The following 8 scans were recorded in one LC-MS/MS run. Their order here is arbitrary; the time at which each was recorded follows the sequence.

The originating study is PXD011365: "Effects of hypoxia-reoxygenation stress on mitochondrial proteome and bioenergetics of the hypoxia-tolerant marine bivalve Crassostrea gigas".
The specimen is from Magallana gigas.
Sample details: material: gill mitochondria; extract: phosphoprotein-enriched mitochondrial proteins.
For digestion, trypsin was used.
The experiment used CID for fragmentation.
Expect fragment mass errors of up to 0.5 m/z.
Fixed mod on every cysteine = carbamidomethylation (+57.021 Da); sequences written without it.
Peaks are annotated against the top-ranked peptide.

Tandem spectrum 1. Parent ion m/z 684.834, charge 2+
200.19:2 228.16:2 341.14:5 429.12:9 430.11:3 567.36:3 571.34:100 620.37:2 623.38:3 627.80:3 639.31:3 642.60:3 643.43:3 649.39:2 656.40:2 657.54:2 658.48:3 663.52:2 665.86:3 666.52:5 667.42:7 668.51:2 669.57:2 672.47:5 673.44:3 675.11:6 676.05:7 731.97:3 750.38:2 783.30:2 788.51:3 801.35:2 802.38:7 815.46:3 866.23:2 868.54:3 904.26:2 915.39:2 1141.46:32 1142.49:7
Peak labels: y5 = 639.31 | y6 = 802.38 | y7 = 915.39 | y9 = 1141.46 | y9^2+ = 571.34 | y10^2+ = 627.80 | b5 = 567.36 | a2 = 200.19 | precursor-H2O^2+ = 676.05 | y9 isotope = 1142.49
Plausible peptides: {"NLPEIYDMFAR": "secure"}
Recorded at 134.1 min

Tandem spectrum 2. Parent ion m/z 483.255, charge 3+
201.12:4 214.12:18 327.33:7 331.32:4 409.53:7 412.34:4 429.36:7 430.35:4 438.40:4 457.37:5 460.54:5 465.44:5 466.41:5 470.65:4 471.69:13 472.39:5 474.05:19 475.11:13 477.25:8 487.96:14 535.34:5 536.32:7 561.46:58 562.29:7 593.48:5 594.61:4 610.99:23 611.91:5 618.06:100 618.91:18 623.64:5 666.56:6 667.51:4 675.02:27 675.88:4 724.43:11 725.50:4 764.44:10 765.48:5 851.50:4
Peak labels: y8^2+ = 487.96 | y9^2+ = 561.46 | y10^2+ = 618.06 | y11^2+ = 675.02 | b2 = 214.12 | b3 = 327.33 | b9^2+ = 536.32 | b4 or y4-NH3 = 474.05 | precursor-H2O^3+ = 477.25
Plausible peptides: {"VNLFRPTENMAR": "secure"}
Recorded at 65.8 min

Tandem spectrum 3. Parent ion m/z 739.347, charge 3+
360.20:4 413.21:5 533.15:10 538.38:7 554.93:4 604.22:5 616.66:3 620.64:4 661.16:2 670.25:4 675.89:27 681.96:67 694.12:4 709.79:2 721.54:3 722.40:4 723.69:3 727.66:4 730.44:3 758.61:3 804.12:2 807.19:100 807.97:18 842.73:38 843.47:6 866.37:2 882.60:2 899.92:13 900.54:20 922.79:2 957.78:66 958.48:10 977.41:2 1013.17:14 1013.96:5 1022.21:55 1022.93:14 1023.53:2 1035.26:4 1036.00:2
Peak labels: y7 = 866.37 | y10^2+ = 620.64 | y11^2+ = 694.12 | y12^2+ = 758.61 | y13^2+ = 807.19 | y14^2+ = 842.73 | y15^2+ = 899.92 | y16^2+ = 957.78 | y17^2+ = 1022.21 | y17^3+ = 681.96 | b4 = 533.15 | b5 = 604.22 | b8 = 977.41 | b11^2+ = 675.89 | y17-H2O^2+ = 1013.17
Plausible peptides: {"(+42.01)-MEDDAPEFMEIHEIVIQK": "secure"}
Recorded at 142.6 min

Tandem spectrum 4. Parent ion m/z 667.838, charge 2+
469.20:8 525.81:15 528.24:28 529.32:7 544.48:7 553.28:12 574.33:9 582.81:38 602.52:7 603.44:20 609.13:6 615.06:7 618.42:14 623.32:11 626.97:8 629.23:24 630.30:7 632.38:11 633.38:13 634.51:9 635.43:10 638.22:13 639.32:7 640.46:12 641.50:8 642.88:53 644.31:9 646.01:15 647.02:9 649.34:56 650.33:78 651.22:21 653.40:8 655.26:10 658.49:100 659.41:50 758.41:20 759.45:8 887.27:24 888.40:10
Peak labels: y4 = 528.24 | y5 = 629.23 | y6 = 758.41 | y8^2+ = 525.81 | y9^2+ = 582.81 | y7 or b8-NH3 = 887.27 | precursor-H2O^2+ = 658.49 | y4 isotope = 529.32 | y5 isotope = 630.30 | y6 isotope = 759.45
Plausible peptides: {"GLNYEETPQKR": "secure"}
Recorded at 26.8 min

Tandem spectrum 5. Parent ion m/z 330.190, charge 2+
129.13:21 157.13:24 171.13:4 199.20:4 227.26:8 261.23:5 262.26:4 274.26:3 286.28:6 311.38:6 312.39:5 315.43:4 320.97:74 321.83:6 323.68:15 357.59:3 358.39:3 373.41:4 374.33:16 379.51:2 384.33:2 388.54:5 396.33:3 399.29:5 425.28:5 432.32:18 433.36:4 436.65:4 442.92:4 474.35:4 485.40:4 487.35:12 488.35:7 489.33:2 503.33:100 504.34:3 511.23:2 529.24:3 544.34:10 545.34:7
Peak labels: y3 = 261.23 | y4 = 374.33 | y5 = 503.33 | b2 = 157.13 | b3 = 286.28 | b4 = 399.29 | a2 or y1-H2O = 129.13 | precursor-H2O^2+ = 320.97 | y5 isotope = 504.34
Plausible peptides: {"GVEIGGK": "probable"}
Recorded at 15.8 min

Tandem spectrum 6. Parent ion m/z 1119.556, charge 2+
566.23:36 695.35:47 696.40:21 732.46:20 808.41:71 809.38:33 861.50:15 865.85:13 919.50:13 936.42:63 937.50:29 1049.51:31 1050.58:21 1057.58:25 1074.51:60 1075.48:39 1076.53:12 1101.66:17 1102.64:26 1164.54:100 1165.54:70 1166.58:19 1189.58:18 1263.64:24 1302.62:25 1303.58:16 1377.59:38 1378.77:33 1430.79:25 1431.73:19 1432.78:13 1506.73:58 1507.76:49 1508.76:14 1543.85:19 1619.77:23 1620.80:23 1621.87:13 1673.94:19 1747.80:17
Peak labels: y4 = 566.23 | y5 = 695.35 | y6 = 808.41 | y7 = 936.42 | y8 = 1049.51 | y9 = 1164.54 | y10 = 1263.64 | y11 = 1377.59 | y12 = 1506.73 | y13 = 1619.77 | y14 = 1747.80 | b6 = 732.46 | b7 = 861.50 | b9 = 1074.51 | b10 = 1189.58 | b11 = 1302.62 | b12 = 1430.79 | b13 = 1543.85 | y7-NH3 = 919.50 | b9-NH3 = 1057.58 | y5 isotope = 696.40 | y6 isotope = 809.38 | y7 isotope = 937.50 | y8 isotope = 1050.58 | b9 isotope = 1075.48 | y9 isotope = 1165.54 | b11 isotope = 1303.58 | y11 isotope = 1378.77 | b12 isotope = 1431.73 | y12 isotope = 1507.76 | y13 isotope = 1620.80
Plausible peptides: {"LYDVQIENVDLQLENNYR": "secure"}
Recorded at 124.5 min

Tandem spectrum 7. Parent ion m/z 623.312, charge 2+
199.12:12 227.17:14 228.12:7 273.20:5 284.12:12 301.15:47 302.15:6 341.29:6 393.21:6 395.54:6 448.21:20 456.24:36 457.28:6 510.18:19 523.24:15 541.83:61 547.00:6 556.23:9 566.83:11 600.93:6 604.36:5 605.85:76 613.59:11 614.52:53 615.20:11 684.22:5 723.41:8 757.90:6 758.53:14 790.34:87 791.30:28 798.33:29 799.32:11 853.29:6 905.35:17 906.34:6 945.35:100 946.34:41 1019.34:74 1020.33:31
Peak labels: y4 = 523.24 | y7 = 790.34 | y7^2+ = 395.54 | y8 = 905.35 | y9 = 1019.34 | y9^2+ = 510.18 | y10^2+ = 566.83 | b2 = 227.17 | b3 = 341.29 | b4 = 456.24 | b7 = 723.41 | a2 = 199.12 | precursor-H2O^2+ = 614.52 | b4 isotope = 457.28 | y7 isotope = 791.30 | y8 isotope = 906.34 | y9 isotope = 1020.33
Plausible peptides: {"IINDPGLDCTK": "secure"}
Recorded at 48.8 min

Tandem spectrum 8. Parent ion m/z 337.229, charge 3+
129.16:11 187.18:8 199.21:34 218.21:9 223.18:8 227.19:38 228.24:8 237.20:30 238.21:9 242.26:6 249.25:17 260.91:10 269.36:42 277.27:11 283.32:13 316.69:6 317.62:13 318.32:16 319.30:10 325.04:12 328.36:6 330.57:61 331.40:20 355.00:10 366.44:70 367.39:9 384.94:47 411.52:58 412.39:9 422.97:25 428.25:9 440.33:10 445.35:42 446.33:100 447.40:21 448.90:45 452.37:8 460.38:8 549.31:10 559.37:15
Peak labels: y2 = 218.21 | y4 = 445.35 | y4^2+ = 223.18 | y7^2+ = 384.94 | y8^2+ = 448.90 | b2 = 242.26 | b4 = 452.37 | b5^2+ = 283.32 | y1-H2O = 129.16
Plausible peptides: {"IKPLINIAK": "secure"}
Recorded at 51.2 min